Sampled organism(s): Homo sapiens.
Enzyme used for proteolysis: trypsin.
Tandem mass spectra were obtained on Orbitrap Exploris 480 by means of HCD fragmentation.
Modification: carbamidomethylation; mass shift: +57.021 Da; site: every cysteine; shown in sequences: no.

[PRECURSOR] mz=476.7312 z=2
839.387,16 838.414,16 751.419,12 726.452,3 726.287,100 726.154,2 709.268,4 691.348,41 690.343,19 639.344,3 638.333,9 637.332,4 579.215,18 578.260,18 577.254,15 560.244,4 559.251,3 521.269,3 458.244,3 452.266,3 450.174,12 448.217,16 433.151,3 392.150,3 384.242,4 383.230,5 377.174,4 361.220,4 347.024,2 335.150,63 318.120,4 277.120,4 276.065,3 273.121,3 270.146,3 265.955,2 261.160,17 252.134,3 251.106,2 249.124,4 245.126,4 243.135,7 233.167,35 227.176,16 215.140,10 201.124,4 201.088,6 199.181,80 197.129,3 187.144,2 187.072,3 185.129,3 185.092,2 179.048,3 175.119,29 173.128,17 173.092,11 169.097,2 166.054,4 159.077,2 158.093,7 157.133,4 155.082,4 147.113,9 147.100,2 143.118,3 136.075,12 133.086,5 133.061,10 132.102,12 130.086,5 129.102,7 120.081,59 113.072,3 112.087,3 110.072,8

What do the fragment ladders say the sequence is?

A precursor at m/z 476.7312 with charge 2+ means a neutral mass of 951.448 Da.

With water plus a proton (19.018) as the starting point, the y ladder from the C-terminus reads:
y1 175.119: +156.101 = R
y2 335.150: +160.031 = C(+57.02)
y3 450.174: +115.024 = D
y4 579.215: +129.041 = E
y5 726.287: +147.072 = F
The whole peptide (MH+) lies 226.17 above the last y ion, matching a gap consistent with L/I + L/I

The steps fix [226.17 Da]FEDCR, where a mass stands for residues that they leave open.

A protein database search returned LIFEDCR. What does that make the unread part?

226.17 Da is LI, whose residues add up to 226.168.
The whole peptide comes to 951.448 Da, against 951.448 measured.

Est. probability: 0.98
Labelled peaks:
112.087,Imm-R-NH3
120.081,Imm-F
158.093,y1-NH3+
175.119,y1+
199.181,a2+
227.176,b2+
233.167,int IF-CO
249.124,int FE-CO
261.160,int IF
276.065,int DC
277.120,int FE
318.120,y2-NH3+
335.150,y2+
433.151,y3-NH3+
450.174,y3+
579.215,y4+
709.268,y5-NH3+
726.287,y5+